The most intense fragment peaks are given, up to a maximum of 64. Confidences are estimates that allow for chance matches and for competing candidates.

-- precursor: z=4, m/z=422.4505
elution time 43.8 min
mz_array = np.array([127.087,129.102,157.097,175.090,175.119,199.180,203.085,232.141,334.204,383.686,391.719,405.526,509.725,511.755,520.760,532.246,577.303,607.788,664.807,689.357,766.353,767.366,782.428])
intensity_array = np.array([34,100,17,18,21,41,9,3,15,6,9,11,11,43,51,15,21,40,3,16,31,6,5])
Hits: {"GVAMNPVDHPHGGGEGR": 0.99}
Modifications: none
Formula: C69H107N25O23S
Calculated monoisotopic mass: 1685.7692 Da
Precursor error: +2.2 ppm
Explained intensity: 54%
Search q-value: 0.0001
Taxon: Pseudomonas putida
Stretches of unproven order: G1-V2, A3-M4, P6-V7, D8-H9, P10-H11, G12-E15
What each peak is: 175.119 [y1], 232.141 [y2], 532.246 [y6], 766.353 [y8], 383.686 [y8++], 509.725 [y10++], 607.788 [y12++], 405.526 [y12+++], 664.807 [y13++], 157.097 [b2], 129.102 [a2], 175.090 [int(AM-CO)], 203.085 [int(AM)]

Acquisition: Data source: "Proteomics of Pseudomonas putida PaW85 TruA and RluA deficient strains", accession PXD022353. The sample analysed here came from Pseudomonas putida KT2440. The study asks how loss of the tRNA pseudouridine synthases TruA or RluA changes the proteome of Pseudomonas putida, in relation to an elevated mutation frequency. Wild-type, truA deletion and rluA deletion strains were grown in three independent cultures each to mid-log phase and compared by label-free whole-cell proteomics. The digest was prepared with trypsin. The data come from LTQ Orbitrap XL.